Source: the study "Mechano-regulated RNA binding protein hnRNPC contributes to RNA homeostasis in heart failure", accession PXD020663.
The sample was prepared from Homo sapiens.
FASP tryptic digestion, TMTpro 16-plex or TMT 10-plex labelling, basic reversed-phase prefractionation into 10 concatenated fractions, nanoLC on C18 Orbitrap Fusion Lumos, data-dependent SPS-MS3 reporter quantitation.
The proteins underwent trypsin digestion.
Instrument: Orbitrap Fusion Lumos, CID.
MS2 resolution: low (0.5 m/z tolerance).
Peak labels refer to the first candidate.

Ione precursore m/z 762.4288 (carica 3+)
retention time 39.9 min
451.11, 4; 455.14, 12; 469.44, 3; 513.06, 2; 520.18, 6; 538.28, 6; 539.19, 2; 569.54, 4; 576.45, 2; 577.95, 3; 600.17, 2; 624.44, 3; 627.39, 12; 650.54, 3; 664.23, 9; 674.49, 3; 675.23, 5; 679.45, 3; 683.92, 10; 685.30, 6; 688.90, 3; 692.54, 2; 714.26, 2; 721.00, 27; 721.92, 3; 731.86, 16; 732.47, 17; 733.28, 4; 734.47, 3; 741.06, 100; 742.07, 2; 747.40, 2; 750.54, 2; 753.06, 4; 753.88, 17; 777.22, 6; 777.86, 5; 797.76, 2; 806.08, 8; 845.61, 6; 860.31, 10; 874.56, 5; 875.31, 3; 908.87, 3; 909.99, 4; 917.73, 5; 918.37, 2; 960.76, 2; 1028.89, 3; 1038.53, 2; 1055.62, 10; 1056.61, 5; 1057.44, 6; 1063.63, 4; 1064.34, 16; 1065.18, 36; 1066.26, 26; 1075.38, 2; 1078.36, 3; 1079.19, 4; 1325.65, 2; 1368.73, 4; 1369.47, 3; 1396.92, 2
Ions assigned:
y2: 538.28
y4: 732.47
y5: 845.61
y8++: 624.44
y9++: 688.90
b3++: 455.14
b6++: 664.23
b7++: 721.00
b9++: 806.08
b10++: 874.56
y2 isotope: 539.19
y4 isotope: 733.28
Top hit: (tmtpro)-K(tmtpro)GDEC(cam)ELLGHSK(tmtpro)
P(correct): 99%
Modifications: a TMTpro tag on the N-terminus, a TMTpro tag on K1, carbamidomethylation on C5 and a TMTpro tag on K12
Chemical formula: C80[13C]21H168N20[15N]6O30S
Calculated mass: 2284.2667 Da
Cleavages seen: 7 of 11
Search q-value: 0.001
Protein: Elongation factor Tu, mitochondrial (TUFM, P49411)
Location: 289-300
Species: Homo sapiens
Observed mass: 2284.265 Da
Stretches of unproven order: K1-D3, C5-E6, S11-K12